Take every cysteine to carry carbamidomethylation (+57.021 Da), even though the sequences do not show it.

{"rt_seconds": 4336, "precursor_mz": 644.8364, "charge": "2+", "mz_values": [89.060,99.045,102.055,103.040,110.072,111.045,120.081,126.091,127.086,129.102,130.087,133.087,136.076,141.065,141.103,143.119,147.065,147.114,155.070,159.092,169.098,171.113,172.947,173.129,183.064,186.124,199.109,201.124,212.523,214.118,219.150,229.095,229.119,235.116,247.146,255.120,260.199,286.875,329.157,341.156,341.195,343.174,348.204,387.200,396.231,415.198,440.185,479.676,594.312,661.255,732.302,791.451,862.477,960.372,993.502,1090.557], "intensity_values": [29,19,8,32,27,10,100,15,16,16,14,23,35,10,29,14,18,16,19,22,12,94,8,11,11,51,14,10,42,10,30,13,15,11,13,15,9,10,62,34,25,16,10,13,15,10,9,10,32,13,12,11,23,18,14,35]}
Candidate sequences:
1. TPPMGTVMDVLK	very strong, 99%
Calculated monoisotopic mass: 1287.6567 Da | Explained intensity: 22% | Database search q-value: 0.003 | Taxon: Homo sapiens | Precursor neutral mass: 1287.658 Da | Order not shown by the fragments: G5-V10
What each peak is:
- a2, 171.113
- y10, 1090.557
- y11^2+, 594.312
- y8, 862.477
- y1, 147.114
- y1-18, 129.102
- y9, 993.502
- b2, 199.109
- y1-17, 130.087
- y2, 260.199

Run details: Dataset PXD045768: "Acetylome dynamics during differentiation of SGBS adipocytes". Organism: Homo sapiens. Conditions of this sample: strain: SGBS; material: differentiating adipocytes (cells); treatment: adipogenic differentiation; extract: acetyl-lysine immunoaffinity enriched peptides. Proteins were proteolysed with trypsin. MS/MS acquired on Q Exactive HF.